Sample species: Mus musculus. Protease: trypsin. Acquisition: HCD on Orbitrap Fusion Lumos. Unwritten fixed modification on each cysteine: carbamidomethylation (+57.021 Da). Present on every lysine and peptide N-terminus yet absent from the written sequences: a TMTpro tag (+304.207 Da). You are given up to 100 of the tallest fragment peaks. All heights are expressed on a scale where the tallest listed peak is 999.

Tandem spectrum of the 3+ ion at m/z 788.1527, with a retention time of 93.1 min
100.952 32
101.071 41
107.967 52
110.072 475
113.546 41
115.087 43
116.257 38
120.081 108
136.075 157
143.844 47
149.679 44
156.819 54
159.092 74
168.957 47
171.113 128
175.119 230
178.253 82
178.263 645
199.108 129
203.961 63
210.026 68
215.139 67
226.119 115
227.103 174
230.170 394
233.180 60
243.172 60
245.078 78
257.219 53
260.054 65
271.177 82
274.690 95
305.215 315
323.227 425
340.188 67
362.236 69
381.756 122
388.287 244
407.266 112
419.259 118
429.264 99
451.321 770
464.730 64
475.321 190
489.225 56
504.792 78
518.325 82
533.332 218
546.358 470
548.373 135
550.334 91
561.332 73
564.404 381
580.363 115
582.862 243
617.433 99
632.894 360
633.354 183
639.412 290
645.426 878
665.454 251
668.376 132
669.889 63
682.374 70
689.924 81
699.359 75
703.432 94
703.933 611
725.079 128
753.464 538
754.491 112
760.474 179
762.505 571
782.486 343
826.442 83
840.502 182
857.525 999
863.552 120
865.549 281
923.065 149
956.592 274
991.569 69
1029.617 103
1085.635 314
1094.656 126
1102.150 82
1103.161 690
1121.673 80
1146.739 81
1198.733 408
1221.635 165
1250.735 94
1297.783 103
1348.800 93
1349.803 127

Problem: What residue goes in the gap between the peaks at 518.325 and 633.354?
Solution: The gap is 115.029, which matches aspartate (D), residue mass 115.027.

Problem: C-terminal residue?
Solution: Arginine, R.

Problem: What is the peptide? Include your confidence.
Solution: NVDKVLEVPPIVYLR
Estimated probability: 0.99

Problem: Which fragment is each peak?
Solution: y7 at 857.53, b7 2+ at 703.93, b8 2+ at 753.46, y10 at 1198.73, parent-NH3 3+ at 782.49, intact tag at 305.22, y9 at 1085.64, b6 2+ at 639.41, y12 2+ at 865.55, y8 at 956.59, b5 2+ at 582.86, y1 at 175.12, b4 2+ at 533.33, b3 at 633.35, y7-NH3 at 840.50, y6 at 760.47, imm Y at 136.08, y13 2+ at 923.07, b14 2+ at 1094.66, b1 at 419.26, int. VPPI at 407.27, y11 at 1297.78, b13-NH3 2+ at 1029.62, y7 2+ at 429.26, y4 at 550.33, y2-NH3 at 271.18, b2 at 518.33

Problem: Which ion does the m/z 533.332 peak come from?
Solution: m/z 533.332 represents b4 2+, namely the first 4 residues (NVDK), charge 2+.

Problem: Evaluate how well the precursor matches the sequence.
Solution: With a calculated m/z of 788.1500, the error comes to +3.5 ppm.